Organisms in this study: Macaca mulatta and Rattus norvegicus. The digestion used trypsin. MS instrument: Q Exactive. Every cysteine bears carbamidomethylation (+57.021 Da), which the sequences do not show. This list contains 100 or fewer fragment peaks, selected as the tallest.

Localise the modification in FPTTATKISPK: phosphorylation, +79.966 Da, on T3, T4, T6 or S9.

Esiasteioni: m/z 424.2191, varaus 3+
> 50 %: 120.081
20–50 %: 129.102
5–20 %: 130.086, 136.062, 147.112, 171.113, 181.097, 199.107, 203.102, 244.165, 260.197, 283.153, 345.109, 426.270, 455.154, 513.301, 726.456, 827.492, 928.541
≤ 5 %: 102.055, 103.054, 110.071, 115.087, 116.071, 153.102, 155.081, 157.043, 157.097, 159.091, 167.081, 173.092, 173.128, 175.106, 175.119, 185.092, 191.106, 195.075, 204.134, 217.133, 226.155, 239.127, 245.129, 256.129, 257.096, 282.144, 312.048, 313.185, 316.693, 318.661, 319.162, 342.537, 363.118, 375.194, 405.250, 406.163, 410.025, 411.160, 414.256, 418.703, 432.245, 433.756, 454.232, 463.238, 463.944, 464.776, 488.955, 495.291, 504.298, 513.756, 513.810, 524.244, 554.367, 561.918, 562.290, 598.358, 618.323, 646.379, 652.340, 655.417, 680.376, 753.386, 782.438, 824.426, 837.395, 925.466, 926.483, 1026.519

It sits on S9: FPTTATKIS[Phospho]PK. Agreement with y3 at 411.160, y4 at 524.244 and y5 at 652.340 is found for S9 but not for T6. y3 at 411.160, y6 at 753.386 and y7 at 824.426 can be matched with the modification on S9, but not with it on T4. There is a fit between y6 at 753.386, y7 at 824.426 and y8 at 925.466 and S9, and none between y6 at 753.386, y7 at 824.426 and y8 at 925.466 and T3.

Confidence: 99%
Fragment ions:
* 120.08 = F immonium
* 129.10 = y1-H2O
* 244.17 = y2
* 171.11 = PT-CO internal
* 827.49 = y8-H3PO4
* 147.11 = y1
* 199.11 = PT internal
* 426.27 = y4-H3PO4
* 130.09 = y1-NH3
* 513.30 = y10-H3PO4++
* 181.10 = PT-H2O internal
* 203.10 = TT internal
* 928.54 = y9-H3PO4
* 726.46 = y7-H3PO4
* 925.47 = y8
* 655.42 = y6-H3PO4
* 217.13 = a2
* 226.16 = y2-H2O
* 562.29 = y10++
* 375.19 = y10+++
* 185.09 = TT-H2O internal
* 824.43 = y7
* 454.23 = y8-H2O++
* 414.26 = y8-H3PO4++
* 753.39 = y6
* 554.37 = y5-H3PO4
* 313.19 = y3-H3PO4
* 464.78 = y9-H3PO4++
* 411.16 = y3
* 157.10 = y3-H3PO4++
* 173.09 = TA internal
* 175.11 = TT-CO internal
* 652.34 = y5
* 1026.52 = y9
* 245.13 = b2
* 524.24 = y4
* 463.24 = y8++
* 155.08 = TA-H2O internal
* 513.76 = y9++